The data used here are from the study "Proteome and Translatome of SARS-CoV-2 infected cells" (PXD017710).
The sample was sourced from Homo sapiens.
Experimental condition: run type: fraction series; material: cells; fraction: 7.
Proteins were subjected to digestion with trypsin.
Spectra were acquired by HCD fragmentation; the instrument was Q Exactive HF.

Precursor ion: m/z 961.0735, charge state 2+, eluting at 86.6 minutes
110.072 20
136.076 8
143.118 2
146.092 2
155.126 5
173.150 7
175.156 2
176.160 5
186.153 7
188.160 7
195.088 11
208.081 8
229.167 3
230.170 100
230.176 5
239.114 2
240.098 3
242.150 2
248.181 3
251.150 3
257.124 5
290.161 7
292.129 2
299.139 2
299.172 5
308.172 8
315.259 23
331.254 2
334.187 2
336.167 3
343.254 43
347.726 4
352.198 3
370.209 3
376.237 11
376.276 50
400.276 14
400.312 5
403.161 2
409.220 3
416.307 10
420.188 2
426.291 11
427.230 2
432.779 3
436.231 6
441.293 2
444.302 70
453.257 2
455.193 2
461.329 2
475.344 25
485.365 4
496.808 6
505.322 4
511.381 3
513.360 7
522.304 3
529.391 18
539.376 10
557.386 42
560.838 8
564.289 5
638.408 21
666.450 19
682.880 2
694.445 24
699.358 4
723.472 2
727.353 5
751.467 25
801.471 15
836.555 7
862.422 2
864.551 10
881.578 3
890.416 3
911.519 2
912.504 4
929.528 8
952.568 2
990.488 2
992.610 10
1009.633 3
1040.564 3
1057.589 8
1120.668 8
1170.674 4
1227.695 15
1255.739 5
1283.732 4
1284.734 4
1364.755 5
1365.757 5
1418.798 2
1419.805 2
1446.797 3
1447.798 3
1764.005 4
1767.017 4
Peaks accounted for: 376.28 [y1 +K(tmt)] | 475.34 [y2 +V] | 638.41 [y3 +Y] | 801.47 [y4 +Y] | 929.53 [y5 +Q] | 1057.59 [y6 +Q] | 1170.67 [y7 +L] | 1227.70 [y8 +G] | 1364.76 [y9 +H] | 682.88 [y9^2] | 343.25 [b1 +(tmt)-L] | 444.30 [b2 +T] | 557.39 [b3 +L] | 694.45 [b4 +H] | 751.47 [b5 +G] | 864.55 [b6 +L] | 432.78 [b6^2] | 992.61 [b7 +Q] | 496.81 [b7^2] | 1120.67 [b8 +Q] | 560.84 [b8^2] | 1283.73 [b9 +Y] | 1446.80 [b10 +Y] | 912.50 [y5-17] | 1040.56 [y6-17] | 426.29 [b2-18] | 539.38 [b3-18] | 315.26 [a1] | 416.31 [a2] | 529.39 [a3] | 666.45 [a4] | 723.47 [a5] | 836.56 [a6] | 1255.74 [a9] | 1418.80 [a10] | 195.09 [int(HG)] | 242.15 [int(LQ)] | 251.15 [int(LH)] | 257.12 [int(QQ)] | 292.13 [int(QY)] | 299.17 [int(GLQ)] | 308.17 [int(LHG)] | 334.19 [int(TLH-18)] | 352.20 [int(TLH)] | 370.21 [int(LQQ)] | 409.22 [int(TLHG)] | 420.19 [int(QQY)] | 427.23 [int(GLQQ)] | 436.23 [int(HGLQ)] | 455.19 [int(QYY)] | 110.07 [immonium H] | 136.08 [immonium Y] | 230.17 [whole tag] | 1284.73 [b9 M+1] | 1365.76 [y9 M+1] | 1419.81 [a10 M+1] | 1447.80 [b10 M+1]
Putative peptide: (tmt)-LTLHGLQQYYVK(tmt)
Confidence in the match: 99%
Other possibilities: n/a
PTMs: a TMT 6/10/11-plex tag on the N-terminus and a TMT 6/10/11-plex tag on K12
Monoisotopic mass: 1920.1239 Da
Error: +4.5 ppm
Explained intensity: 80%
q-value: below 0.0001
Measured neutral mass: 1920.132 Da
Residues the ladder does not order: none